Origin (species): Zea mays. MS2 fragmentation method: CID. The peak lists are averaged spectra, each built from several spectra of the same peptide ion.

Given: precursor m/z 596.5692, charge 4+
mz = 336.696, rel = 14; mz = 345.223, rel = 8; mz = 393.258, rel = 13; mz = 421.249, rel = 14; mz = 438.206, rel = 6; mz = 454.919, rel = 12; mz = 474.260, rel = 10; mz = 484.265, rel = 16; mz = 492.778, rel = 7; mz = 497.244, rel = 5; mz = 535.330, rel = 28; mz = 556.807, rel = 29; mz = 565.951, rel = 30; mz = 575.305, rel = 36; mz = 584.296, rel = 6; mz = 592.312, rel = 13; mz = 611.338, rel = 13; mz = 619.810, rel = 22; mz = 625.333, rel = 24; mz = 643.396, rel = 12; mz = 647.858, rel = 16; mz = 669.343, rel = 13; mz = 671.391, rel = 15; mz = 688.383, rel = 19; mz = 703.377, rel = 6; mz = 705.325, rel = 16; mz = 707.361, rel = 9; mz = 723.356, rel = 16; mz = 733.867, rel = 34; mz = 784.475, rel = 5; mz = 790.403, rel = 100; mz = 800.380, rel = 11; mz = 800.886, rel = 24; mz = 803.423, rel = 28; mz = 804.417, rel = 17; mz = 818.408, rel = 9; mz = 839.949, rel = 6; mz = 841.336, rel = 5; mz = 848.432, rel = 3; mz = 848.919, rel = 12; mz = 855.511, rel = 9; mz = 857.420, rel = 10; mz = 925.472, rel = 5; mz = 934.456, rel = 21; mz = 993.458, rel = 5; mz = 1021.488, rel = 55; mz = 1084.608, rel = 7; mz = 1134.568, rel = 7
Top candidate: HLGIIHLAEQHISMDLTEGIR
Probability: 99%
Next best: nothing close
Modifications: none
Molecular formula: C104H171N31O31S
Calculated monoisotopic mass: 2382.2478 Da
Share of listed intensity explained: 50%
Ions assigned:
y3 345.223
a4 393.258
b4 421.249
b12³⁺ 454.919
y4 474.260
b9²⁺ 492.778
b10²⁺ 556.807
b15³⁺ 565.951
y5 575.305
precursor-NH3⁴⁺ 592.312
b11²⁺ 625.333
a6 643.396
b6 671.391
y6 688.383
b7 784.475
y14²⁺ 800.380
y7 803.423
y7+i 804.417
b15²⁺ 848.432
b8 855.511
y8 934.456
y9 1021.488
y10 1134.568